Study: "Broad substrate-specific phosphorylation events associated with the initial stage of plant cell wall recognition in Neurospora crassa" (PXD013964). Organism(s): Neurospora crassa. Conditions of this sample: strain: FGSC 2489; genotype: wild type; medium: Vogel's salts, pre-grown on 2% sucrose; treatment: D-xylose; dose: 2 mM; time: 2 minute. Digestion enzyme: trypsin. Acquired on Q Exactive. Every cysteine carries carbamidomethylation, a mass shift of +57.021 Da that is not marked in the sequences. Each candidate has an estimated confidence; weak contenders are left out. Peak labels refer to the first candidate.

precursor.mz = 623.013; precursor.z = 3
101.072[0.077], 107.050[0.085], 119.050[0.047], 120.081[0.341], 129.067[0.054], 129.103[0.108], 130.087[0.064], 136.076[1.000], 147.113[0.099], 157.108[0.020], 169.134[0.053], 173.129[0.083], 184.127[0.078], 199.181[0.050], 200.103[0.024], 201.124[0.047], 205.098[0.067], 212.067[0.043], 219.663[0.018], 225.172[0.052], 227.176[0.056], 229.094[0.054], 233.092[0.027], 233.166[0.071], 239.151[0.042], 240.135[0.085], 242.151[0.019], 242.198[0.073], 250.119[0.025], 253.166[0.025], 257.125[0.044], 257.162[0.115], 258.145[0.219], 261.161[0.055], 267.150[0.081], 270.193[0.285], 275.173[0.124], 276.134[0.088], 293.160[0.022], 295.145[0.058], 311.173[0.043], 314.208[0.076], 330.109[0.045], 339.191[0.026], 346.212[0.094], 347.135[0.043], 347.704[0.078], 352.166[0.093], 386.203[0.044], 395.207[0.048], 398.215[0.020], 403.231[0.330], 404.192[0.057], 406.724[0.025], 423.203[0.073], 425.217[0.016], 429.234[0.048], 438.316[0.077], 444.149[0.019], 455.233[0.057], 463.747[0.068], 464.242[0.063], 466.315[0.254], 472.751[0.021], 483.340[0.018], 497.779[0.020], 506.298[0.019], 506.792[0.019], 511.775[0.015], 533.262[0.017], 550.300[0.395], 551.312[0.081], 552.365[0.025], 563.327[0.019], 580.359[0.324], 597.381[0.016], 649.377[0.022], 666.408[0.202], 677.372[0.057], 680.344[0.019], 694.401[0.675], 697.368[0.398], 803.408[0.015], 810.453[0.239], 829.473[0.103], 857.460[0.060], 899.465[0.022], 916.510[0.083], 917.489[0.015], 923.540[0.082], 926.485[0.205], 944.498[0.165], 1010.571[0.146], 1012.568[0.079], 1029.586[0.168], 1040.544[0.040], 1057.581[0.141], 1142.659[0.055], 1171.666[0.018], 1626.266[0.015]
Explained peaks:
147.11	y1 +K
275.17	y2 +Q
346.21	y3 +A
403.23	y4 +G
550.30	y5 +F
697.37	y6 +F
810.45	y7 +L
923.54	y8 +L
1010.57	y9 +S
270.19	b2 +RI
184.13	b3²⁺ +P
466.32	b4 +V
580.36	b5 +N
694.40	b6 +N
347.70	b6²⁺
857.46	b7 +Y
429.23	b7²⁺
944.50	b8 +S
472.75	b8²⁺
1057.58	b9 +L
129.10	y1-H2O
130.09	y1-NH3
257.16	y2-H2O
258.15	y2-NH3
386.20	y4-NH3
680.34	y6-NH3
253.17	b2-NH3
563.33	b5-NH3
677.37	b6-NH3
339.19	b6-NH3²⁺
926.49	b8-H2O
463.75	b8-H2O²⁺
464.24	b8-NH3²⁺
242.20	a2
552.37	a5
666.41	a6
829.47	a7
1029.59	a9
129.07	internal-GA
173.13	internal-SL-CO
199.18	internal-LL-CO
200.10	internal-AQ
201.12	internal-SL
205.10	internal-FG
227.18	internal-LL
229.09	internal-NN
233.17	internal-LF-CO
257.13	internal-GAQ
261.16	internal-LF
267.15	internal-FF-CO
276.13	internal-FGA
295.15	internal-FF
311.17	internal-PVN
314.21	internal-SLL
352.17	internal-FFG
404.19	internal-FGAQ
423.20	internal-FFGA
425.22	internal-PVNN
101.07	imm(Q)
120.08	imm(F)
136.08	imm(Y)
Putative peptide: RIPVNNYSLLFFGAQK
Confidence in the match: 99%
Next best: -
Formula: C88H135N23O22 | Monoisotopic mass: 1866.0152 Da | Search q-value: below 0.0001 | From protein: phosphoserine transaminase (ser-7, Q7RWH9) | Taxon: Neurospora crassa | Neutral mass: 1866.017 Da | Order taken from the database: R1-I2